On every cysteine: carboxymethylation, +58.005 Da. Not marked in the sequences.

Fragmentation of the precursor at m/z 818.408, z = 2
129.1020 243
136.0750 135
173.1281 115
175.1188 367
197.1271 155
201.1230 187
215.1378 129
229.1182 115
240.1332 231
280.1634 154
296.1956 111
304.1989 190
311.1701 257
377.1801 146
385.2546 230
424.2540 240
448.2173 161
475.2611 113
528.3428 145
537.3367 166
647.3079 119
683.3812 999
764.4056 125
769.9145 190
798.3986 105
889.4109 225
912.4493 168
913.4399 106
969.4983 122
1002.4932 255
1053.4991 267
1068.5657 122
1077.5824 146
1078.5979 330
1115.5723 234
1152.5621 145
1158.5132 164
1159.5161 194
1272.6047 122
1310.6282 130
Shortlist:
1) EPVSAVSSDITFPMR	probable
Share of listed intensity explained: 15%
Bond coverage: 5 of 14
Protein: Adhesion G protein-coupled receptor B2 (ADGRB2, A0A2R8PJV8)
Position in protein: 730-744
Species: Callithrix jacchus
Residues whose order the peaks leave open: E1-V3, S4-A5, S7-D9, I10-M14
Assignments: 175.1188 [y1]; 647.3079 [y12-17^2+]; 764.4056 [y6]; 1053.4991 [y9]; 1152.5621 [y10]; 1310.6282 [y12]

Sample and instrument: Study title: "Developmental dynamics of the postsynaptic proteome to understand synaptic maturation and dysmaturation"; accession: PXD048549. Species in the dataset: Callithrix jacchus and Mus musculus. The sample: health: normal; time: adult; extract: postsynaptic density fraction. Proteins were proteolysed with trypsin. Acquisition: HCD on Q Exactive HF-X.